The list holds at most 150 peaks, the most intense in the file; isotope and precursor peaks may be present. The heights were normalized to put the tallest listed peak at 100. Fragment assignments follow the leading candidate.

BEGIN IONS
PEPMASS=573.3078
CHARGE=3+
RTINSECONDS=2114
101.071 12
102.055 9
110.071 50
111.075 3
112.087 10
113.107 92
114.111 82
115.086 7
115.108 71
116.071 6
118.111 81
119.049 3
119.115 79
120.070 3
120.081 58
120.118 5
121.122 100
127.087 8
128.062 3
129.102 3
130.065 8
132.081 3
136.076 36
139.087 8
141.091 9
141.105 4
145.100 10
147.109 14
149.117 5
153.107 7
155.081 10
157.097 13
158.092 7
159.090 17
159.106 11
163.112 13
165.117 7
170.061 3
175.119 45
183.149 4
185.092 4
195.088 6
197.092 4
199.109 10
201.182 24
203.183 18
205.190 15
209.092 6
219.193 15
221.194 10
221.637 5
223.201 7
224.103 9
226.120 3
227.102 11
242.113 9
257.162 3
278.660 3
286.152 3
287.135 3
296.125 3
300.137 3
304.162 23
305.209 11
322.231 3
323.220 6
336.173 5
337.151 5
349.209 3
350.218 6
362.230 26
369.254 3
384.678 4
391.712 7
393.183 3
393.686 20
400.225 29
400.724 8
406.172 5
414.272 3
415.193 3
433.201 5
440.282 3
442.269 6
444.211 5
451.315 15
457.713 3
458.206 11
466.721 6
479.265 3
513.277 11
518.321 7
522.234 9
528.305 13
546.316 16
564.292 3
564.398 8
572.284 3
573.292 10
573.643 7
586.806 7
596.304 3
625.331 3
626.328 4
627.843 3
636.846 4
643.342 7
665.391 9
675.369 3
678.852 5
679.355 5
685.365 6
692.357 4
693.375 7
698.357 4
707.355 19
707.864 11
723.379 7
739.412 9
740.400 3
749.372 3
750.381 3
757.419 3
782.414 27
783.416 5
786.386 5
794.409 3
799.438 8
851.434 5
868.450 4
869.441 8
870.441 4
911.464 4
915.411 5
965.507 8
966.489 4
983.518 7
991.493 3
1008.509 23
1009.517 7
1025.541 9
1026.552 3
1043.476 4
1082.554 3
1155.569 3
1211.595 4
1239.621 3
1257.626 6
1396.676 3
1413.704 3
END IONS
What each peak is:
ion	m/z
y1	175.119
y2	304.162
y3	433.201
y6	799.438
y6^2+	400.225
y8	1025.541
y8^2+	513.277
y9^2+	586.806
y11^2+	678.852
b1	362.230
b3	546.316
b4	693.375
y1-17	158.092
y2-18	286.152
y2-17	287.135
y3-18	415.193
y5-17	685.365
y6-17	782.414
y6-17^2+	391.712
y7-17	911.464
y8-17	1008.509
y9-17	1155.569
b3-18	528.305
b4-18	675.369
a3	518.321
a4	665.391
int PLREE	625.331
E immonium	102.055
R-17 immonium	112.087
reporter	113.107
reporter	114.111
reporter	115.108
reporter	118.111
reporter	119.115
reporter	120.118
reporter	121.122
y6^2+ isotope	400.724
y11^2+ isotope	679.355
y6-17 isotope	783.416
y8-17 isotope	1009.517
y8 isotope	1026.552
Sequence: (+304.21)-GPSFPEPLREER, probability 0.99
Modifications: an iTRAQ 8-plex tag on the N-terminus; Formula: C69[13C]7H120N21[15N]O23; Monoisotopic mass: 1716.9102 Da; Mass error: -5.0 ppm; Intensity explained: 51%; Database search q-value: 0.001; Precursor neutral mass: 1716.902 Da

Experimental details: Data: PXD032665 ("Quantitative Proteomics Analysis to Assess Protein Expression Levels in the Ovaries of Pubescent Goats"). Biological source: Capra hircus. Sample details: strain: Anhui white goat; material: ovary; itraq mix: prepubertal and pubertal ovaries. The digest was prepared with trypsin. Instrument used: Q Exactive HF.